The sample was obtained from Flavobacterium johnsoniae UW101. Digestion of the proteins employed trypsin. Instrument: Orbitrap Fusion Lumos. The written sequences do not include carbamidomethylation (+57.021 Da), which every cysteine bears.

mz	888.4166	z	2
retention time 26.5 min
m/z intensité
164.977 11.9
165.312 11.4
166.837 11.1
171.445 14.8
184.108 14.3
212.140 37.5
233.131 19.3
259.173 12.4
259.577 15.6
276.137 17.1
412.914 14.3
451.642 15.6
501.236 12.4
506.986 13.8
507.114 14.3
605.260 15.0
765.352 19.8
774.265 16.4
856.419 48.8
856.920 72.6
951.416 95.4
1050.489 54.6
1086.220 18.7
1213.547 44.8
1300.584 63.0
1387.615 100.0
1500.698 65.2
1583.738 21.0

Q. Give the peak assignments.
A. 765.352: y6; 951.416: y8; 1050.489: y9; 1213.547: y10; 1300.584: y11; 1387.615: y12; 1500.698: y13; 276.137: b2; 1583.738: y14-CH4SO; 212.140: b2-CH4SO; 856.419: precursor-CH4SO++; 856.920: precursor-CH4SO++ M+1

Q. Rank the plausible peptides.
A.
1. KM(ox)ISSYVGENAEFER, probability 0.99

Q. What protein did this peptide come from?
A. 3-oxoacid CoA-transferase, A subunit (Fjoh_0888, A5FLJ7), residues 73 to 87.